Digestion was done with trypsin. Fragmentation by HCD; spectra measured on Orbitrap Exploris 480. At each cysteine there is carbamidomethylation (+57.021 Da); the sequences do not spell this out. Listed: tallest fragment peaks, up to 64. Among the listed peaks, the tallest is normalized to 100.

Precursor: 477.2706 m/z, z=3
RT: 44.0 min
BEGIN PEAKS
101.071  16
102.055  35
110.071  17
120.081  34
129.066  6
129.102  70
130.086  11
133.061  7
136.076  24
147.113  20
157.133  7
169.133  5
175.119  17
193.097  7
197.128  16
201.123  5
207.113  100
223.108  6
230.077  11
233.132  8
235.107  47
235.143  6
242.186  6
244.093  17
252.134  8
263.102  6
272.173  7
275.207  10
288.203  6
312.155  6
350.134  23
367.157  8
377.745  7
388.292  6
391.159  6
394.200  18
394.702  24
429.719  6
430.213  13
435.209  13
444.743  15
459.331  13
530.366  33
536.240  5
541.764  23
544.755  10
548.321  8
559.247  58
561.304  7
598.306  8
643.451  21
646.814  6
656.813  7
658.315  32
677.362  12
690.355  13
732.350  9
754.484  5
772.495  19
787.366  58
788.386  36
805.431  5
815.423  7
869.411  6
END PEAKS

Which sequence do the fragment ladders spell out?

From precursor m/z 477.2706 and charge 3+, the neutral mass comes to 1428.790 Da.

y series, C-terminal residue first, counted from water plus a proton (19.018):
y1 147.113: +128.095 = K
y2 275.207: +128.094 = K
y3 388.292: +113.085 = L/I
y4 459.331: +71.039 = A
y5 530.366: +71.035 = A
y6 643.451: +113.085 = L/I
y7 772.495: +129.044 = E
Gap from the last y ion to MH+: 657.30 = residues left unassigned

Start at 1.007 (a proton) and follow the b series from the N-terminus:
b? 559.247: +558.240 = residues left unassigned
b? 658.315: +99.068 = V
b? 787.366: +129.051 = E

What the steps support is (558.240 Da)VELAALKK; they leave the rest open. Mass does not tell L from I, so L stands for either.

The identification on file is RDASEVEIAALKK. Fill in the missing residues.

- RDASE: calculated 558.240, observed 558.240
Whole peptide: calculated 1428.794 Da, measured 1428.790.

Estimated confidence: almost certain, 99%
Fragment annotation: 147.11 y1; 275.21 y2; 388.29 y3; 459.33 y4; 530.37 y5; 643.45 y6; 772.50 y7; 559.25 b5; 658.32 b6; 787.37 b7; 129.10 y1-H2O; 130.09 y1-NH3; 754.48 y7-H2O; 377.75 y7-H2O++; 102.06 imm(E)